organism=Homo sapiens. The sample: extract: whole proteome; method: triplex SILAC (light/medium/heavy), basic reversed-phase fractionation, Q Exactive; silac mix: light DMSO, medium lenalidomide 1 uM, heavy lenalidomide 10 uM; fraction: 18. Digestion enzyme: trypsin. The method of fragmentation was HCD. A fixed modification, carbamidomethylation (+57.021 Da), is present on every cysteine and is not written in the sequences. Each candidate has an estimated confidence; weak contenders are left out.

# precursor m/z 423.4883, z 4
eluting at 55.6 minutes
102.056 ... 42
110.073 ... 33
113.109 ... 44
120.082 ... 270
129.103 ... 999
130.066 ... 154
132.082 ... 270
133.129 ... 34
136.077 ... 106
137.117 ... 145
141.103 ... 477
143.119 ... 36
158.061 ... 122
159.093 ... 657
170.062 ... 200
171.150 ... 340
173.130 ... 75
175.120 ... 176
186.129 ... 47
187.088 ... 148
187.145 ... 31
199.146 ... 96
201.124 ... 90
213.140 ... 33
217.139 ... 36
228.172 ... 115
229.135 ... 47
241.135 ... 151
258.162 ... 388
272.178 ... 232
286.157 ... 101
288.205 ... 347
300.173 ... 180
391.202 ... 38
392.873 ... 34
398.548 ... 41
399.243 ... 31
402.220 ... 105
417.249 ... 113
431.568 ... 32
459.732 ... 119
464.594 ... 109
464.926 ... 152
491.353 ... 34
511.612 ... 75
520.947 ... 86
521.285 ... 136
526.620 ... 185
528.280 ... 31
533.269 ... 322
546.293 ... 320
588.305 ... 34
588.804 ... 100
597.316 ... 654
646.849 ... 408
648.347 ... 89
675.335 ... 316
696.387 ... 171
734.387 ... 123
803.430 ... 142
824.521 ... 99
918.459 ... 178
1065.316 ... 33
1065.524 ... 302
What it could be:
1) LWVVKFDKEEEIR [0.99]
Mods: none
Elemental formula: C79H123N19O22
Monoisotopic mass: 1689.9090 Da
Precursor error: +8.9 ppm
Share of listed intensity explained: 63%
Backbone bonds with an ion: 12 of 12
From protein: Stalled ribosome sensor GCN1 (GCN1, Q92616)
Position in protein: 1130-1142
Ion assignments: 102.056 is immonium E | 120.082 is immonium F | 159.093 is immonium W | 171.150 is int. VV-28 | 175.120 is y1 | 199.146 is int. VV | 228.172 is int. VK | 258.162 is int. WV-28 | 272.178 is a2 | 286.157 is int. WV | 288.205 is y2 | 300.173 is b2 | 391.202 is int. KFD | 398.548 is y9^3 | 399.243 is b3 | 402.220 is y6^2 | 417.249 is y3 | 431.568 is y10^3 | 459.732 is y7^2 | 464.594 is y11^3 | 464.926 is y11^3 iso1 | 526.620 is y12^3 | 528.280 is y4-18 | 533.269 is y8^2 | 546.293 is y4 | 588.305 is y9-18^2 | 588.804 is y9-17^2 | 597.316 is y9^2 | 646.849 is y10^2 | 675.335 is y5 | 696.387 is y11^2 | 803.430 is y6 | 918.459 is y7 | 1065.524 is y8